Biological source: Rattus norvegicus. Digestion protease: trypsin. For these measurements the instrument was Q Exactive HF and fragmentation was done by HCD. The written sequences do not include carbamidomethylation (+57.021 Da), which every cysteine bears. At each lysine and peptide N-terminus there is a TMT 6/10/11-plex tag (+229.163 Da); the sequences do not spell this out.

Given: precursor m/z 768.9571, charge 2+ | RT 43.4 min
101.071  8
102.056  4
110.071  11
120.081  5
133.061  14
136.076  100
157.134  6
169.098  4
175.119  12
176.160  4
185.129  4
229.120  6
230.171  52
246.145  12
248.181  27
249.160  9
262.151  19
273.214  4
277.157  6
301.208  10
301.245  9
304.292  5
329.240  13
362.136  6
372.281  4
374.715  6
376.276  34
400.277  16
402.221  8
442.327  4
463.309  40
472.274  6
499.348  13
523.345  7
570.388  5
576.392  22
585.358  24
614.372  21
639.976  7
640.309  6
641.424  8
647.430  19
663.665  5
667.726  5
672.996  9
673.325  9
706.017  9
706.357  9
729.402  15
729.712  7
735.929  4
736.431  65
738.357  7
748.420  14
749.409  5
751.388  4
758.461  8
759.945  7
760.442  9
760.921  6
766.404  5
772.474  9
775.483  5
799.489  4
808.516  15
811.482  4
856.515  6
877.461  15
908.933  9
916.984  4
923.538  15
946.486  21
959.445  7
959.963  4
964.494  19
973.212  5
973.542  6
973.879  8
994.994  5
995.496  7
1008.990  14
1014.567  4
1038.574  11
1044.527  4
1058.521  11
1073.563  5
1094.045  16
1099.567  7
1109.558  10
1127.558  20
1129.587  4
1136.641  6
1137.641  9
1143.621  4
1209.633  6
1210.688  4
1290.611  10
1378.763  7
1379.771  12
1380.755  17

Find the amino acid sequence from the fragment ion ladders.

The neutral mass of the precursor (m/z 768.9571, 2+) is 1535.900 Da.

y-ion series, C-terminus onward, starting at 19.018 (water plus a proton):
y1 376.276: +357.258 = K(+229.16)
y2 523.345: +147.069 = F
y(n) 808.516: +285.171 = a stretch that the mass alone does not identify
y(n) 923.538: +115.022 = D
y(n) 1038.574: +115.036 = possibly D
y(n) 1137.641: +99.067 = V
Spacing between the final y ion and MH+: 399.27 = tentatively A + V, or G + L/I, after taking off the terminal +229.16, order unknown

b-ion series, N-terminus onward, starting at 1.007 (a proton):
b1 301.208: +300.201 = A with the terminal +229.16
b2 400.277: +99.069 = V
b3 499.348: +99.071 = V
b4 614.372: +115.024 = possibly D
b5 729.402: +115.030 = D
b(n) 1014.567: +285.165 = tentatively V + W, order unknown
Whole peptide (MH+, less water) minus the last b ion: 504.33 = tentatively F + K(+229.16), order unknown

These steps get as far as AVV[gap 115.024]D[gap 285.165]FK, leaving the gaps open.

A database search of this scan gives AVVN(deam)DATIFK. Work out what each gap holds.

N(deam) weighs 115.027, for the gap of 115.024.
ATI weighs 285.169, for the gap of 285.165.
Calculated mass 1535.896 Da; observed 1535.900 Da.

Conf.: firm
Assigned peaks: 120.081 = immonium F, 230.171 = intact tag, 273.214 = a1, 301.208 = b1, 372.281 = a2, 376.276 = y1, 400.277 = b2, 499.348 = b3, 523.345 = y2, 614.372 = b4, 729.402 = b5, 759.945 = precursor-H2O(2+), 760.442 = precursor-NH3(2+), 808.516 = y5, 923.538 = y6, 1014.567 = b8, 1038.574 = y7, 1137.641 = y8, 1143.621 = b9-H2O